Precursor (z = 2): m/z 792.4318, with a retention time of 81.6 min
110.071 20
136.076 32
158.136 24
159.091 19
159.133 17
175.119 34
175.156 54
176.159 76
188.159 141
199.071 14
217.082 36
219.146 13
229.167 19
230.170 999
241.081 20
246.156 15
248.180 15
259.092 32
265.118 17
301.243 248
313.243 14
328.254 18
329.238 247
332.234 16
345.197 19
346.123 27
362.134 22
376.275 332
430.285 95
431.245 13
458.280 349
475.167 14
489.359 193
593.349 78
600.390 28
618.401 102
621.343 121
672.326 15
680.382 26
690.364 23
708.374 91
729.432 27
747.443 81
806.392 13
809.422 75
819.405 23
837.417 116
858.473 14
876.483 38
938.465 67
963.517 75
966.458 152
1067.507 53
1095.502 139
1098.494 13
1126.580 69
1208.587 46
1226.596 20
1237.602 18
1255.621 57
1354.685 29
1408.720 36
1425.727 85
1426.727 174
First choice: (+229.16)-VEYSEEELK(+229.16) (high, 99%)
Mods: a TMT 6/10/11-plex tag on the N-terminus and a TMT 6/10/11-plex tag on K9
Chemical formula: C65[13C]8H116N12[15N]2O24
Precursor error: -0.3 ppm
Matched intensity: 81%
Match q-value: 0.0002
Protein's organism: Homo sapiens
Neutral mass: 1582.849 Da
Identified fragments: tag ion = 230.170 | b_2 = 458.280 | y_1 = 376.275 | a_1 = 301.243 | b_1 = 329.238 | y_2 = 489.359 | b_6 = 966.458 | b_7 = 1095.502 | b_3 = 621.343 | b_5 = 837.417 | y_3 = 618.401 | a_2 = 430.285 | b_4 = 708.374 | y_4 = 747.443 | a_3 = 593.349 | y_6 = 963.517 | a_5 = 809.422 | y_7 = 1126.580 | a_6 = 938.465 | y_8 = 1255.621 | a_7 = 1067.507 | b_8 = 1208.587 | y_5 = 876.483 | int. SE = 217.082 | Y immonium = 136.076 | int. EE = 259.092 | y_3-H2O = 600.390 | y_4-H2O = 729.432 | int. SEE = 346.123 | a_4 = 680.382 | b_5-H2O = 819.405 | b_4-H2O = 690.364 | int. EE-H2O = 241.081 | y_8-H2O = 1237.602 | int. SE-H2O = 199.071 | y_5-H2O = 858.473 | int. SEEE = 475.167

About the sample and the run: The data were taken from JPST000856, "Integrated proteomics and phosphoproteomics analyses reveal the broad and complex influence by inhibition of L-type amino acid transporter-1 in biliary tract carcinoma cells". The sample was obtained from Homo sapiens. Four biliary tract cancer cell lines were treated with the LAT1-specific inhibitor JPH203 to examine changes in protein expression and phosphorylation signalling. Treated and control samples of each cell line were labelled with tandem mass tags and analysed as whole proteome and as IMAC-enriched phosphoproteome, each labelled set split into several fractions. Sample conditions: strain: KKU-213; material: biliary tract cancer cells; extract: whole proteome. Digestion enzyme: trypsin. The mass spectrometer used for acquisition was Q Exactive.